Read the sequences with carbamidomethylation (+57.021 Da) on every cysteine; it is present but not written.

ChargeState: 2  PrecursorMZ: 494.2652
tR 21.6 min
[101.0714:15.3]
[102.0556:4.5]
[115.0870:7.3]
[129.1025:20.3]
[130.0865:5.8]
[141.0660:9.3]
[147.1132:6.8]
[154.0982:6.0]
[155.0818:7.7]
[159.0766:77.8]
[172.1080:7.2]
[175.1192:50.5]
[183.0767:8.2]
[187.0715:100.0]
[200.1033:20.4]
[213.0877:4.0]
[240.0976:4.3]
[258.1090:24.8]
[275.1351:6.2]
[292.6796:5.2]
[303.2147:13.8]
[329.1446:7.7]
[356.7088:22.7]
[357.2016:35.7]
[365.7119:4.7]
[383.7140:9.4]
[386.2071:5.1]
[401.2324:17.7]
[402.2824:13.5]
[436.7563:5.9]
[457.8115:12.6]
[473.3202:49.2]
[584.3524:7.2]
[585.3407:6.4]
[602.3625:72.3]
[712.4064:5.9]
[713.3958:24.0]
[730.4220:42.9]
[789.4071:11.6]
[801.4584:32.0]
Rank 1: DAAQEAVKR - 0.99
Chemical formula: C40H70N14O15; Monoisotopic mass: 986.5145 Da; Error: +1.4 ppm; Matched intensity: 85%; Bonds covered: 8 of 8
Fragment annotation:
101.0714 → Imm-Q
102.0556 → Imm-E
159.0766 → a2
172.1080 → internal AQ-CO
175.1192 → y1
187.0715 → b2
200.1033 → internal AQ
240.0976 → b3-H2O
258.1090 → b3
292.6796 → y5-H2O++
303.2147 → y2
329.1446 → internal AQE
356.7088 → y6-H2O++
357.2016 → y6-NH3++
365.7119 → y6++
401.2324 → y7++
402.2824 → y3
436.7563 → y8++
473.3202 → y4
584.3524 → y5-H2O
585.3407 → y5-NH3
602.3625 → y5
712.4064 → y6-H2O
713.3958 → y6-NH3
730.4220 → y6
801.4584 → y7

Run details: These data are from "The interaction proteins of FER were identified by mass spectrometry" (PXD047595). Organism: Arabidopsis thaliana. Bead-bound IP proteins denatured in GdmCl, filter-aided (10 kDa) trypsin digestion, C18 StageTip desalting; nano-LC C18 90 min gradient on Q Exactive Plus, top-20 DDA HCD. Conditions of this sample: genotype: FER-GFP transgenic; treatment: FER-GFP pull-down. The protease used was trypsin. Data were collected with HCD fragmentation on Q Exactive Plus.